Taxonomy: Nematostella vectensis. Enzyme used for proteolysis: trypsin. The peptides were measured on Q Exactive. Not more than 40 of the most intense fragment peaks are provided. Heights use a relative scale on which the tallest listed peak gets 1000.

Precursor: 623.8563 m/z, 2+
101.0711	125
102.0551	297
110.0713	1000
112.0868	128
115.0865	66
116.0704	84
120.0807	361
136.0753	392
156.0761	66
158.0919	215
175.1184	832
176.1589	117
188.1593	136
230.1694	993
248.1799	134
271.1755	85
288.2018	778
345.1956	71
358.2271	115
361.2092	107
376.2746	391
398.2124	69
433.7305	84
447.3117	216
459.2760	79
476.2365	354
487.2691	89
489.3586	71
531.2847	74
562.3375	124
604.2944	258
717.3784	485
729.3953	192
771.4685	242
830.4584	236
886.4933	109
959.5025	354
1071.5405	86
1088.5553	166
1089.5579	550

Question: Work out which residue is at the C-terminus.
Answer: R = arginine.

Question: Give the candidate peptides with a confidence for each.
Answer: [+229.1629]-MDQLIEIR (confident, 99%)

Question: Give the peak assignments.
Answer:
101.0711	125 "imm. Q"
102.0551	297 "imm. E"
110.0713	1000 "?"
112.0868	128 "imm. R-NH3"
115.0865	66 "?"
116.0704	84 "?"
120.0807	361 "?"
136.0753	392 "?"
156.0761	66 "?"
158.0919	215 "y1-NH3"
175.1184	832 "y1"
176.1589	117 "?"
188.1593	136 "?"
230.1694	993 "whole tag"
248.1799	134 "?"
271.1755	85 "y2-NH3"
288.2018	778 "y2"
345.1956	71 "?"
358.2271	115 "?"
361.2092	107 "b1"
376.2746	391 "?"
398.2124	69 "?"
433.7305	84 "?"
447.3117	216 "?"
459.2760	79 "?"
476.2365	354 "b2"
487.2691	89 "?"
489.3586	71 "?"
531.2847	74 "?"
562.3375	124 "?"
604.2944	258 "b3"
717.3784	485 "b4"
729.3953	192 "?"
771.4685	242 "y6"
830.4584	236 "b5"
886.4933	109 "y7"
959.5025	354 "b6"
1071.5405	86 "?"
1088.5553	166 "?"
1089.5579	550 "?"

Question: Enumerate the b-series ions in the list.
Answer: b1, b2, b3, b4, b5 and b6.